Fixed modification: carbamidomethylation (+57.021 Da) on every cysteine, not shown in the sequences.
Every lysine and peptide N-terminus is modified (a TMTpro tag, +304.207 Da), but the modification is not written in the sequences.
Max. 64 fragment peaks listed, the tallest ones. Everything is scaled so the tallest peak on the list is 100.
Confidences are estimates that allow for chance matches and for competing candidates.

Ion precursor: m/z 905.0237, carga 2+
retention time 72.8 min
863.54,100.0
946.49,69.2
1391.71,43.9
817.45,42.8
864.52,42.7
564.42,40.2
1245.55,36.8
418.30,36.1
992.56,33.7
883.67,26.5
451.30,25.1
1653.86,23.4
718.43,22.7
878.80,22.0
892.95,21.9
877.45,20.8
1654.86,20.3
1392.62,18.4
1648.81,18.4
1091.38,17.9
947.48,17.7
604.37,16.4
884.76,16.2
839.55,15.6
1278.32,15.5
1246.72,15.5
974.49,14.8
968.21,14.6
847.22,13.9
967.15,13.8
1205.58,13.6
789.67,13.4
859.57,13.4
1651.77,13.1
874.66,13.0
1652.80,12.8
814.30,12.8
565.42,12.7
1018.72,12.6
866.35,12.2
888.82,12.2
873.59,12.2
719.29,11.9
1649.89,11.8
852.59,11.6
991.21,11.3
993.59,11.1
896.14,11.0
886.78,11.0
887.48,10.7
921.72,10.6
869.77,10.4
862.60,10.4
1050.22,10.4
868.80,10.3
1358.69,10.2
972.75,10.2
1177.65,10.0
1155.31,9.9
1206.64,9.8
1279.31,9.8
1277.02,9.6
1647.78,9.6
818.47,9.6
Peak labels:
- 451.30: y1
- 564.42: y2
- 863.54: y5
- 992.56: y6
- 1205.58: y8
- 1391.71: y9
- 418.30: b1
- 604.37: b2
- 718.43: b3
- 817.45: b4
- 946.49: b5
- 1245.55: b8
- 1358.69: b9
- 974.49: y6-H2O
- 896.14: precursor-H2O 2+
- 565.42: y2 isotope
- 719.29: b3 isotope
- 818.47: b4 isotope
- 864.52: y5 isotope
- 947.48: b5 isotope
- 993.59: y6 isotope
- 1206.64: y8 isotope
- 1246.72: b8 isotope
- 1392.62: y9 isotope
Top hit: IWNVEPSDLK
Confidence: 0.99
Calculated monoisotopic mass: 1808.0329 Da
Backbone bonds with an ion: 7 of 9
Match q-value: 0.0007
Organism: Homo sapiens
Neutral mass: 1808.033 Da
Termini: one end was not made by the enzyme

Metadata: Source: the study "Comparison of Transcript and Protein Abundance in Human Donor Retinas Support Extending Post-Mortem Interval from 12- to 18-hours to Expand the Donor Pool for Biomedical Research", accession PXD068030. The sample comes from Homo sapiens. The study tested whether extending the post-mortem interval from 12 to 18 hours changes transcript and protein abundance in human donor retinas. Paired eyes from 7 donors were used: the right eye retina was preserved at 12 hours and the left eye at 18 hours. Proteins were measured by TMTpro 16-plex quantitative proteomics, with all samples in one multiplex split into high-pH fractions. Digestion protease: trypsin. MS/MS on Orbitrap Eclipse, fragmentation by CID. Fragment masses are of low resolution, good to about 0.5 m/z.